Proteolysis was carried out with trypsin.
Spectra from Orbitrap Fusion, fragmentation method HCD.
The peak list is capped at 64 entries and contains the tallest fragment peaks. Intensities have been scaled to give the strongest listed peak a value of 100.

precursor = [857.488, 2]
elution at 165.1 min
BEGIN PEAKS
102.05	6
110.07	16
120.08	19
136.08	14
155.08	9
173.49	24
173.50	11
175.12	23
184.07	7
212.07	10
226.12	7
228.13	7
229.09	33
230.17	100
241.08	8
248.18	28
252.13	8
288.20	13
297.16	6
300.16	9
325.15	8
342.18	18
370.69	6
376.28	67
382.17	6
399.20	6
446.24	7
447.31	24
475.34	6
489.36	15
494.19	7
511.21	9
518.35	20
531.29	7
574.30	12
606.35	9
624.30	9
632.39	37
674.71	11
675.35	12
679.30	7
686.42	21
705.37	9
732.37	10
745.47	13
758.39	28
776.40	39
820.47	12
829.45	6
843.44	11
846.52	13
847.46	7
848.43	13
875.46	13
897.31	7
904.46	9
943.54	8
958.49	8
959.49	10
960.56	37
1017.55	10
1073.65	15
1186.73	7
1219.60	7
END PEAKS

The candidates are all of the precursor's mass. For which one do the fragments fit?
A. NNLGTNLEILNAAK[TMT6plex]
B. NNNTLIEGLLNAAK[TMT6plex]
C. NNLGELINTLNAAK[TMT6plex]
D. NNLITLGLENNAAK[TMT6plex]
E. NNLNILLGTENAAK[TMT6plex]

C, NNLGELINTLNAAK[TMT6plex]. Looking at matched b and y ions, we get 8 for A, 7 for B, 12 for C, 7 for D and 6 for E.

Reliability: 0.99
Peak labels:
mz,ion
376.28,y(1)+
447.31,y(2)+
518.35,y(3)+
632.39,y(4)+
745.47,y(5)+
846.52,y(6)+
960.56,y(7)+
1073.65,y(8)+
1186.73,y(9)+
229.09,b(2)+
342.18,b(3)+
399.20,b(4)+
943.54,y(7)-NH3+
212.07,b(2)-NH3+
325.15,b(3)-NH3+
382.17,b(4)-NH3+
511.21,b(5)-NH3+
624.30,b(6)-NH3+
300.16,int LGE
102.05,immonium E
230.17,whole tag